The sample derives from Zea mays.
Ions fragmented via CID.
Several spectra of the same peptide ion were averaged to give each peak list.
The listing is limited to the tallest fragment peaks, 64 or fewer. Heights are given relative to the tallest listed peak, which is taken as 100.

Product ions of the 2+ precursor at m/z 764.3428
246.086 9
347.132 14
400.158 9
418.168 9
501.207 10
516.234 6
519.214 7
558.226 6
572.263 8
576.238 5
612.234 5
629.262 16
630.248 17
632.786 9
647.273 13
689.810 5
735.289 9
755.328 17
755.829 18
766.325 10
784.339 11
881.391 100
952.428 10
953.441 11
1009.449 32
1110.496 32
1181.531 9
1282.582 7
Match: MNTATGAPPDYFDK (0.99)
Mods: none | Intensity explained: 97% | Order not fixed by the main ion series: M1-N2, P9-D10, Y11-K14
What each peak is: {"246.09": "b2", "347.13": "b3", "400.16": "b4-H2O", "418.17": "b4", "501.21": "b5-H2O", "519.21": "b5", "558.23": "b6-H2O", "572.26": "y4", "576.24": "b6", "629.26": "b7-H2O", "630.25": "b7-NH3", "632.79": "y12-H2O 2+", "647.27": "b7", "689.81": "y13-H2O 2+", "735.29": "internal-PPDYFD", "755.33": "p-H2O 2+", "755.83": "p-H2O 2+ 13C", "766.33": "y6-H2O", "784.34": "y6", "881.39": "y7", "952.43": "y8", "953.44": "y8 13C", "1009.45": "y9", "1110.50": "y10", "1181.53": "y11", "1282.58": "y12"}